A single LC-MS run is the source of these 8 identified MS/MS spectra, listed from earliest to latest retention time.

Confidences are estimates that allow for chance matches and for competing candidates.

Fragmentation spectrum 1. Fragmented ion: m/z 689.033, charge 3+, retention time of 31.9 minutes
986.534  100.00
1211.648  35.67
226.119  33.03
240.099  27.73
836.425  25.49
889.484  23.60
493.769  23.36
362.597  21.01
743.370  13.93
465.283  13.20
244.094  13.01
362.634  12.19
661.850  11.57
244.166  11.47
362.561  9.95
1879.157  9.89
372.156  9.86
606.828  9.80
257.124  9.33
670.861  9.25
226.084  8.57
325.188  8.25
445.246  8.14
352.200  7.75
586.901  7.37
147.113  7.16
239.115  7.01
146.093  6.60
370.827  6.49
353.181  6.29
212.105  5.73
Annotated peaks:
147.113	y1
244.166	y2
889.484	y7
445.246	y7^2+
986.534	y8
493.769	y8^2+
1211.648	y10
257.124	b2
661.850	y11-NH3^2+
239.115	b2-H2O
240.099	b2-NH3
352.200	b3-H2O
353.181	b3-NH3
465.283	b4-H2O
836.425	b7-H2O
226.084	internal-NE-H2O
226.119	internal-QP
244.094	internal-NE
743.370	internal-PPKYEQ
Best hit: QQIINEQPQPPKYEQPK (confidence 90%)
Calculated mass: 2064.0640 Da
Backbone bonds with an ion: 6 of 16
Residues whose order the peaks leave open: I3-Q7, P8-Q9, P11-Q15

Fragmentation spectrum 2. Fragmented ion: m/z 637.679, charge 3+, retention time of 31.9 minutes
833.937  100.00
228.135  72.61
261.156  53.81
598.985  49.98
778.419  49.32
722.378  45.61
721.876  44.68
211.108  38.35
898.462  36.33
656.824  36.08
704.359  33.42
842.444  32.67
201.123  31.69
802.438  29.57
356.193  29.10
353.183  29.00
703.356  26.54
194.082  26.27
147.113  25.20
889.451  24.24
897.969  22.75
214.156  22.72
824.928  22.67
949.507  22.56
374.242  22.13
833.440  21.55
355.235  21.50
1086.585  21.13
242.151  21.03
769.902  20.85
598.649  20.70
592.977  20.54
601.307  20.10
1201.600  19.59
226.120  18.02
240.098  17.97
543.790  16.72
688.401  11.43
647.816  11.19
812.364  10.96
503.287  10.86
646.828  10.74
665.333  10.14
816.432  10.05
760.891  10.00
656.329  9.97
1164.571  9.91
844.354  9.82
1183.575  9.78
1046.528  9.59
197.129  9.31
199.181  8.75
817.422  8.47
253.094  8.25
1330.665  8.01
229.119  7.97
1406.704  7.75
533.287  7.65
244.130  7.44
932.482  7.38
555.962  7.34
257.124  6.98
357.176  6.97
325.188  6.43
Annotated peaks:
147.113	y1
261.156	y2
374.242	y3
503.287	y4
688.401	y6
802.438	y7
949.507	y8
543.790	y9^2+
1201.600	y10
601.307	y10^2+
665.333	y11^2+
721.876	y12^2+
778.419	y13^2+
842.444	y14^2+
228.135	b2
356.193	b3
244.130	y2-NH3
932.482	y8-NH3
656.329	y11-H2O^2+
656.824	y11-NH3^2+
769.902	y13-NH3^2+
833.440	y14-H2O^2+
833.937	y14-NH3^2+
897.969	y15-NH3^2+
211.108	b2-NH3
817.422	b14-NH3^2+
214.156	internal-QL-CO
242.151	internal-QL
253.094	internal-DH
257.124	internal-QQ
355.235	internal-QLL
357.176	internal-LQD
722.378	y12^2+ isotope
Best hit: VQQLLQDHFNGKELNK (confidence 99%)
Calculated mass: 1910.0010 Da
Backbone bonds with an ion: 13 of 15
Residues whose order the peaks leave open: V1-Q2, G11-K12

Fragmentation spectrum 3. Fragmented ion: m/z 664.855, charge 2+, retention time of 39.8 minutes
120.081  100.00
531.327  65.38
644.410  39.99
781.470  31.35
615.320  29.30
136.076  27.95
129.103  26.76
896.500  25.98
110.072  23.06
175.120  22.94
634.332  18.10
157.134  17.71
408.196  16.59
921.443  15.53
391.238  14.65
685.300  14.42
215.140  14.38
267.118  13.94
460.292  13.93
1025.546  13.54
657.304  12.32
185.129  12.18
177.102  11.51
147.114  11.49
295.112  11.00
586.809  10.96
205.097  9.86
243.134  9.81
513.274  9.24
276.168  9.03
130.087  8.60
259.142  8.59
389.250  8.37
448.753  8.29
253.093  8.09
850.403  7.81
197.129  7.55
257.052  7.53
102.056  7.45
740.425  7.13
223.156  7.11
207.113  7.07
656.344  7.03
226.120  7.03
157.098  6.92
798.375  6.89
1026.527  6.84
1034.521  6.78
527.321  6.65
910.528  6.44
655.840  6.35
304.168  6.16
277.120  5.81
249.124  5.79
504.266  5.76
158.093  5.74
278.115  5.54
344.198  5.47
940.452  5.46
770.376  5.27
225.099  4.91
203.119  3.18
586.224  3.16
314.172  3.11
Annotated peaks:
175.120	y1
276.168	y2
389.250	y3
460.292	y4
531.327	y5
644.410	y6
781.470	y7
391.238	y7^2+
896.500	y8
448.753	y8^2+
1025.546	y9
513.274	y9^2+
586.809	y10^2+
615.320	y11^2+
157.098	b2
304.168	b3
685.300	b6
798.375	b7
940.452	b9
158.093	y1-NH3
259.142	y2-NH3
504.266	y9-H2O^2+
129.103	a2
657.304	a6
655.840	p-H2O^2+
656.344	p-NH3^2+
157.134	internal-IA-CO
177.102	internal-GF-CO
185.129	internal-IA
197.129	internal-IT-H2O
205.097	internal-GF
215.140	internal-IT
225.099	internal-DH-CO
249.124	internal-FE-CO
253.093	internal-DH
277.120	internal-FE
102.056	imm E
110.072	imm H
120.081	imm F
Best hit: VGFEDHIAAITR (confidence 99%)
Calculated mass: 1327.6884 Da
Backbone bonds with an ion: 11 of 11
Residues whose order the peaks leave open: none

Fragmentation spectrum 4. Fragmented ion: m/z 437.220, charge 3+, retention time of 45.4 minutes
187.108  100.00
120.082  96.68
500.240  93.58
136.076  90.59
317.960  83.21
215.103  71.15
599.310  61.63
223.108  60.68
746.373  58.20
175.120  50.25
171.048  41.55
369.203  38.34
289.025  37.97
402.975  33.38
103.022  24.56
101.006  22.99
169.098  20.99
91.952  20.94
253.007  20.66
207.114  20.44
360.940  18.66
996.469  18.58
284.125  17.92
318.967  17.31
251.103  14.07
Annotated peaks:
175.120	y1
369.203	y3
500.240	y4
599.310	y5
746.373	y6
996.469	y8
215.103	b2
187.108	a2
223.108	internal-SY-CO
251.103	internal-SY
120.082	imm F
136.076	imm Y
Best hit: VDVSYFVMGHR (confidence 99%)
Calculated mass: 1308.6285 Da
Backbone bonds with an ion: 7 of 10
Residues whose order the peaks leave open: V1-D2, S4-Y5, G9-H10

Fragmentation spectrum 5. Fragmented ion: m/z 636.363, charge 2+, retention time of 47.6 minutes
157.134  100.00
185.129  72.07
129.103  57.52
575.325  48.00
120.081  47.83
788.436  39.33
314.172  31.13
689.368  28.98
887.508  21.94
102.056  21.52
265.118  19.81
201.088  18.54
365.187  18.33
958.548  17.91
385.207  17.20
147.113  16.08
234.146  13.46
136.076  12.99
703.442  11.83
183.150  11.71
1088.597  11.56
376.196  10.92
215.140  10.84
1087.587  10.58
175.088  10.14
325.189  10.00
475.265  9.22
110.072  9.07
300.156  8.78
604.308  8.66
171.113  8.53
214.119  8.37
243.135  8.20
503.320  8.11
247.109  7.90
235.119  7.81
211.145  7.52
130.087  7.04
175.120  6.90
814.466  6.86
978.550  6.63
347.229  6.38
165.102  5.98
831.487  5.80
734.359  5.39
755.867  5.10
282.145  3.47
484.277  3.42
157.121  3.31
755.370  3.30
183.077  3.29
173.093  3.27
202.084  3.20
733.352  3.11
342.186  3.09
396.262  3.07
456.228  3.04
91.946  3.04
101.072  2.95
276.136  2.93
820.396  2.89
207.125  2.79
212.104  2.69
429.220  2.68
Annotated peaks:
147.113	y1
234.146	y2
365.187	y3
575.325	y5
689.368	y6
788.436	y7
887.508	y8
958.548	y9
1087.587	y10
185.129	b2
314.172	b3
385.207	b4
484.277	b5
129.103	y1-H2O
130.087	y1-NH3
157.134	a2
171.113	internal-AV
173.093	internal-EA-CO
183.077	internal-EA-H2O
183.150	internal-PI-CO
201.088	internal-EA
211.145	internal-PI
212.104	internal-NP
214.119	internal-VN
215.140	internal-LE-CO
243.135	internal-LE
282.145	internal-EAV-H2O
300.156	internal-EAV
325.189	internal-NPI
342.186	internal-PIM
429.220	internal-PIMS
456.228	internal-NPIM
102.056	imm E
1088.597	y10 isotope
Best hit: ALEAVVNPIMSK (confidence 99%)
Calculated mass: 1270.6955 Da
Backbone bonds with an ion: 9 of 11
Residues whose order the peaks leave open: A1-L2, P8-I9

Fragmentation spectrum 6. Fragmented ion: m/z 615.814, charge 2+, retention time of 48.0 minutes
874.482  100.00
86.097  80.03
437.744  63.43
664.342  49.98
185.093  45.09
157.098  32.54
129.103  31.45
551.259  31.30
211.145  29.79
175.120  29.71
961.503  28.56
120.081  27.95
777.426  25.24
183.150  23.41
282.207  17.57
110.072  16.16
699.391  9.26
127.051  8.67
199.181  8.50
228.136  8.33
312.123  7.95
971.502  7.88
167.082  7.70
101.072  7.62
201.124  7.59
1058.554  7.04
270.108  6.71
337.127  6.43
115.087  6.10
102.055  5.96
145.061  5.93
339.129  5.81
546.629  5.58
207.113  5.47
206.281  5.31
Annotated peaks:
175.120	y1
551.259	y4
664.342	y5
777.426	y6
874.482	y7
437.744	y7^2+
961.503	y8
1058.554	y9
270.108	b3
339.129	b4-H2O
145.061	a2
157.098	internal-PS-CO
167.082	internal-PS-H2O
183.150	internal-PL-CO
185.093	internal-PS
211.145	internal-PL
228.136	internal-LN
86.097	imm L/I
120.081	imm F
Best hit: GDPSPLLNFDR (confidence 99%)
Calculated mass: 1229.6041 Da
Backbone bonds with an ion: 7 of 10
Residues whose order the peaks leave open: G1-D2, N8-D10

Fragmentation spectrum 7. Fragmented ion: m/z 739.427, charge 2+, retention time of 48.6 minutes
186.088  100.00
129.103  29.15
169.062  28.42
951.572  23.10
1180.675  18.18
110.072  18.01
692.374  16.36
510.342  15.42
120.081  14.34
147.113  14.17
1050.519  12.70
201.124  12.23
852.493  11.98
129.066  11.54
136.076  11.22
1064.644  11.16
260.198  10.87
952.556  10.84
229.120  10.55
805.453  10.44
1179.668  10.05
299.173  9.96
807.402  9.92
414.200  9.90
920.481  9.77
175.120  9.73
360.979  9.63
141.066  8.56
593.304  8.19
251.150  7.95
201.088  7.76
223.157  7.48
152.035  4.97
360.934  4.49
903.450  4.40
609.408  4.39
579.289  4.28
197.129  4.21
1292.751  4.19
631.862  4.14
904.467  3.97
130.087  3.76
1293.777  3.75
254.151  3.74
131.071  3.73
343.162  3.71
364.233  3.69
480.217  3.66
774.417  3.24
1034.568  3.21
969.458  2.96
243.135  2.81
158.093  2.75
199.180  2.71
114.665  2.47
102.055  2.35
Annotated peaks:
147.113	y1
260.198	y2
510.342	y4
609.408	y5
852.493	y7
951.572	y8
1064.644	y9
1179.668	y10
1292.751	y11
186.088	b2
299.173	b3
414.200	b4
129.103	y1-H2O
130.087	y1-NH3
169.062	b2-NH3
158.093	a2
201.124	internal-ID-CO
223.157	internal-HI-CO
229.120	internal-ID
251.150	internal-HI
343.162	internal-VNE
364.233	internal-HII
102.055	imm E
110.072	imm H
Best hit: GQIDIVNEVHIIK (confidence 99%)
Calculated mass: 1476.8300 Da
Backbone bonds with an ion: 9 of 12
Residues whose order the peaks leave open: G1-Q2, N7-E8, H10-I11

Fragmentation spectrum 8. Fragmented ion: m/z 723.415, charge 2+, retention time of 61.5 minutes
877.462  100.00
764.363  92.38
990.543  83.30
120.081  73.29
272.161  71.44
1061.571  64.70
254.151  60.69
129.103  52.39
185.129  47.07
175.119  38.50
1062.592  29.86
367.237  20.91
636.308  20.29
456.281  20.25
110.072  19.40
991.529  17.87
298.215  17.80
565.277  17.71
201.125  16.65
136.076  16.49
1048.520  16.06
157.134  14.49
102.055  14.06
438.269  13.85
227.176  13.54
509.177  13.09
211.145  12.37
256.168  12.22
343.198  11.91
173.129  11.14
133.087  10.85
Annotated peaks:
175.119	y1
565.277	y4
636.308	y5
764.363	y6
877.462	y7
990.543	y8
1061.571	y9
185.129	b2
272.161	b3
456.281	b5
254.151	b3-H2O
367.237	b4-H2O
438.269	b5-H2O
157.134	a2
173.129	internal-SL-CO
201.125	internal-SL
227.176	internal-LI
298.215	internal-LAL
343.198	internal-ASLA
102.055	imm E
120.081	imm F
Best hit: LASLALIQAFNER (confidence 99%)
Calculated mass: 1444.8038 Da
Backbone bonds with an ion: 9 of 12
Residues whose order the peaks leave open: L1-A2, F10-E12

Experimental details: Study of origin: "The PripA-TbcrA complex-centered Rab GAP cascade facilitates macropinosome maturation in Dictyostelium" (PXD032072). organism=Dictyostelium discoideum. Anti-GFP immunoprecipitation from cell lysates, SDS-PAGE, lane cut into three slices, in-gel trypsin digestion; Easy-nLC1000 C18 120 min gradient, Q Exactive top-15 DDA HCD. For digestion, trypsin was used. Tandem mass spectra were obtained on Q Exactive by means of HCD fragmentation.